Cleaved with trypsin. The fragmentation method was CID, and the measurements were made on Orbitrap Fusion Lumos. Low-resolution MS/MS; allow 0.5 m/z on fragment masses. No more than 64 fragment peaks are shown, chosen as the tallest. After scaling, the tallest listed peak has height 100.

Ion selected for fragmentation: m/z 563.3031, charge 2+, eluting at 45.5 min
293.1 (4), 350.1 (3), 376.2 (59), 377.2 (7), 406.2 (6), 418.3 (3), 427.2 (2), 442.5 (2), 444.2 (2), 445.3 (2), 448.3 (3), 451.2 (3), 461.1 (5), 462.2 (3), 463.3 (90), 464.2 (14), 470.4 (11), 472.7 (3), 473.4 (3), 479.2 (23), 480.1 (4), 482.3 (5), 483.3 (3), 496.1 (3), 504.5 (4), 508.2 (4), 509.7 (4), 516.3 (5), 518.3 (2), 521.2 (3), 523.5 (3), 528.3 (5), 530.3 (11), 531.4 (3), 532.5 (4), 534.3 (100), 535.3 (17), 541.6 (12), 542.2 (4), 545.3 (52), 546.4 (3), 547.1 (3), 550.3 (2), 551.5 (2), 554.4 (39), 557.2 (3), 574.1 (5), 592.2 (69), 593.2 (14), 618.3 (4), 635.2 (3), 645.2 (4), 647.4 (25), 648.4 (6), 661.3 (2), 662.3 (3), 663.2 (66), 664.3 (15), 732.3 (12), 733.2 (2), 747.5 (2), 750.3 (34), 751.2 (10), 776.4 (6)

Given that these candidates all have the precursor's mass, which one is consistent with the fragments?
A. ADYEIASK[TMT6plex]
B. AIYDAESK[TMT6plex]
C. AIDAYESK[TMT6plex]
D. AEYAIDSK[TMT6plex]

Candidate A, ADYEIASK[TMT6plex]. Matched ions (b and y): 11 for A, 6 for B, 6 for C and 4 for D.

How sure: 0.99
Assignments: 376.2 = y1; 463.3 = y2; 534.3 = y3; 647.4 = y4; 776.4 = y5; 470.4 = y6^2; 350.1 = b3; 479.2 = b4; 592.2 = b5; 663.2 = b6; 750.3 = b7; 516.3 = y3-H2O; 461.1 = b4-H2O; 645.2 = b6-H2O; 732.3 = b7-H2O; 554.4 = precursor-H2O^2; 377.2 = y1 isotope; 464.2 = y2 isotope; 480.1 = b4 isotope; 535.3 = y3 isotope; 593.2 = b5 isotope; 648.4 = y4 isotope; 664.3 = b6 isotope; 733.2 = b7-H2O isotope; 751.2 = b7 isotope